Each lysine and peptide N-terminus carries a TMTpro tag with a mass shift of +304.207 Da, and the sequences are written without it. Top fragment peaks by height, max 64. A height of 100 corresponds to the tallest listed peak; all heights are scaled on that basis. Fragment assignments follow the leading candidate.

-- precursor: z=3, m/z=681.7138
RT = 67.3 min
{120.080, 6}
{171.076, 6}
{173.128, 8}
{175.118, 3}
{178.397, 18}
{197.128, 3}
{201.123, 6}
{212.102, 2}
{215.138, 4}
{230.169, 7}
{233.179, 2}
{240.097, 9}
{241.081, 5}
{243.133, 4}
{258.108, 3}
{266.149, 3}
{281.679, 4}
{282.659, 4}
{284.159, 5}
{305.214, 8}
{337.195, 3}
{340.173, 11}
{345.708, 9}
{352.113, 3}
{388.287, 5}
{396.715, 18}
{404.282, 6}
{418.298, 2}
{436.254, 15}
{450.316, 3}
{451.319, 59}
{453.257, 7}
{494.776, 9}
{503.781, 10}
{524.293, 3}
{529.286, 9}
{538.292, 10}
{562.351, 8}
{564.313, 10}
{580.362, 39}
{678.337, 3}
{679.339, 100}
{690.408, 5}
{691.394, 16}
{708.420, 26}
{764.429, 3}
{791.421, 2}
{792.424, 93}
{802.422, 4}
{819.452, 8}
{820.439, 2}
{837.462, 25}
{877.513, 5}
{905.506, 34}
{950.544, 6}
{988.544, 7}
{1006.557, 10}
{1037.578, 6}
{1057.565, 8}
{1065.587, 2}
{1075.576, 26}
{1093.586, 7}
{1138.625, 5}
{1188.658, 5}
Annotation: 451.319 [y1+ +K], 580.362 [y2+ +E], 708.420 [y3+ +Q], 837.462 [y4+ +E], 950.544 [y5+ +L], 1037.578 [y6+ +S], 1138.625 [y7+ +T], 436.254 [b1+ +M], 564.313 [b2+ +Q], 679.339 [b3+ +D], 792.424 [b4+ +L], 905.506 [b5+ +L], 1006.557 [b6+ +T], 1093.586 [b7+ +S], 562.351 [y2-H2O+], 281.679 [y2-H2O++], 690.408 [y3-H2O+], 691.394 [y3-NH3+], 345.708 [y3-H2O++], 819.452 [y4-H2O+], 820.439 [y4-NH3+], 988.544 [b6-H2O+], 1075.576 [b7-H2O+], 1188.658 [b8-H2O+], 764.429 [a4+], 877.513 [a5+], 1065.587 [a7+], 173.128 [int SL-CO], 197.128 [int LT-H2O], 201.123 [int SL], 215.138 [int LT], 240.097 [int EQ-H2O], 243.133 [int LE], 258.108 [int EQ], 305.214 [whole tag]
Possible identities:
1) MQDLLTSLEQEK (very high, 99%)
Modified residues: only the fixed ones
Molecular formula: C76[13C]14H153N17[15N]4O29S
Calculated mass: 2042.1215 Da
Mass error: -0.9 ppm
Share of listed intensity explained: 77%
Bond coverage: 11 of 11
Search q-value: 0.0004
Order not fixed by the main ion series: none

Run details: Sampled organism(s): Saccharomyces cerevisiae. Conditions of this sample: strain: W303; material: cells; genotype: wild type; medium: YEPD (yeast extract, peptone, glucose); method: TMT isobaric labelling. The digestion used trypsin. Fragmentation was carried out by HCD.